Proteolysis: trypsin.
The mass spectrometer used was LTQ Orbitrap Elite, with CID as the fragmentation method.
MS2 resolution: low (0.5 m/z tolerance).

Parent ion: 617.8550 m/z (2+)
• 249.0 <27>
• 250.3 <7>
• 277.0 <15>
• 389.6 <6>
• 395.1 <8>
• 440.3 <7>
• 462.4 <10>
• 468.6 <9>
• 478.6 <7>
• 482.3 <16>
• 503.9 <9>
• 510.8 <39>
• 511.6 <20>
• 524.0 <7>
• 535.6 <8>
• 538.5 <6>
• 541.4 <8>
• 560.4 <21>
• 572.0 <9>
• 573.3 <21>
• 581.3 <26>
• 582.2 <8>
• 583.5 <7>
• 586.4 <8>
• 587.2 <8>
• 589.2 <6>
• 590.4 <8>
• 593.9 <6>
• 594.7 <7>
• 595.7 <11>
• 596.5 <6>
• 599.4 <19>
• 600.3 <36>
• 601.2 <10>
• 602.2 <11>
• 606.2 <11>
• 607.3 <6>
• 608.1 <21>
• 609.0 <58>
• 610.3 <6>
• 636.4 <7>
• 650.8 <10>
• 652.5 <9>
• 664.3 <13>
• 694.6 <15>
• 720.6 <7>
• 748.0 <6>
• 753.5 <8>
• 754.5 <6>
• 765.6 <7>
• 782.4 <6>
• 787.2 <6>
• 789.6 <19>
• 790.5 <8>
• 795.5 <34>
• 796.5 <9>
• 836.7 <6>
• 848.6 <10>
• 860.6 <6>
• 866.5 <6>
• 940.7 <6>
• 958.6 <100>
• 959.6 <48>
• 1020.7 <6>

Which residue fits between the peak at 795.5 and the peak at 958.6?
They sit 163.1 apart, and that matches tyrosine (Y) (residue mass 163.1).

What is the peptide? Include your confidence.
#1 YLYTLVITDK(+6): 99%

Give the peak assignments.
249.0 is a2, 440.3 is b3, 482.3 is y4, 541.4 is b4, 581.3 is y5, 582.2 is y5 iso1, 609.0 is prec-H2O++, 636.4 is b5-H2O, 753.5 is b6, 795.5 is y7, 796.5 is y7 iso1, 848.6 is b7-H2O, 866.5 is b7, 958.6 is y8, 959.6 is y8 iso1

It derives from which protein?
Large ribosomal subunit protein eL38 (RPL38, P63173), residues 41 to 50.

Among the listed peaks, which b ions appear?
b3, b4, b6 and b7.

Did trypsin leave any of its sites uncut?
There are none.